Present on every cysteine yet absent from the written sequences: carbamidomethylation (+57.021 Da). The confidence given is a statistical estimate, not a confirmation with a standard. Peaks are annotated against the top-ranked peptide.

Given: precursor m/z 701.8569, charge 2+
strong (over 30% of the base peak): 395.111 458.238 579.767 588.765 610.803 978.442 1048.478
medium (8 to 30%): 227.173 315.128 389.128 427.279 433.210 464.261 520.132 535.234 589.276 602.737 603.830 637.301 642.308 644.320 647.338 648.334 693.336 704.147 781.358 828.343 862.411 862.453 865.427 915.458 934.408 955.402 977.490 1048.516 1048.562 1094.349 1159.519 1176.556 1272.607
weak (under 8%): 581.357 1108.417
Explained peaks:
y4	589.276
b6	644.320
b9 +AVY	977.490
precursor-NH3²⁺	693.336
Sequence: TVNLSEAVYNHR
Estimated confidence: 0.90
Modified residues: none | Theoretical neutral mass: 1401.7001 Da | Precursor error: -0.6 ppm | Intensity explained: 10% | Bond coverage: 3 of 11 | Protein match: Zinc metallopeptidase (BKM63_04145, A0A1J7CUV5) | Location: 76-87 | Organism: Flavobacterium johnsoniae | Neutral mass: 1401.699 Da | Stretches of unproven order: T1-E6, A7-V8, N10-R12

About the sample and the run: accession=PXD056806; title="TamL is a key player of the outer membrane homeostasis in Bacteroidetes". The specimen is from Flavobacterium johnsoniae. The sample: medium: CYE medium. Proteolytic enzyme: trypsin. Source instrument: timsTOF Pro.